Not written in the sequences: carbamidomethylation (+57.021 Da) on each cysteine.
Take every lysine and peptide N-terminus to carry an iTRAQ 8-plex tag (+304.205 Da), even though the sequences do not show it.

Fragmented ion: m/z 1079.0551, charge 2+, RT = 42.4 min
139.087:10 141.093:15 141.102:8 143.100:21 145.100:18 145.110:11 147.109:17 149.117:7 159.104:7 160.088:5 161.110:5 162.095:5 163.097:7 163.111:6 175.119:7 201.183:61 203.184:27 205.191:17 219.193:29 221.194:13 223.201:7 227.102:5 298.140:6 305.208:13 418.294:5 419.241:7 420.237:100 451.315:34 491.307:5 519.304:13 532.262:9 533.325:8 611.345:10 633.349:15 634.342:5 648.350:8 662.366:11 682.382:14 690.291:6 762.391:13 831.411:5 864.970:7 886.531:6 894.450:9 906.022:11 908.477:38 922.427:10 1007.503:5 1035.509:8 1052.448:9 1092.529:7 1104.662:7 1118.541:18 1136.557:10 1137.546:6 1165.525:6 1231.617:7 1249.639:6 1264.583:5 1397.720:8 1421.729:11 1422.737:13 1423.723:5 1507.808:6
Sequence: DVNECLTIPEACK 99%
Modifications: only the fixed ones; Backbone bonds with an ion: 11 of 12; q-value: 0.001; Protein: EGF-containing fibulin-like extracellular matrix protein 2 (EFEMP2, O95967); Position in protein: 54-66; Neutral mass: 2156.096 Da
Ion assignments:
int(PEA)	298.140
b1+	420.237
y1+	451.315
a2+	491.307
b2+	519.304
y2+	611.345
b3+	633.349
y3+	682.382
b4+	762.391
y5+	908.477
b5+	922.427
a6+	1007.503
b6+	1035.509
b7-H2O+	1118.541
b7+	1136.557
b8-H2O+	1231.617
b8+	1249.639

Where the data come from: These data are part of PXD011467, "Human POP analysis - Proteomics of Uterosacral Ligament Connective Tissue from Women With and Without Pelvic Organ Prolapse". The sample derives from Homo sapiens. Proteins were digested with trypsin. The mass spectrometer was Q Exactive.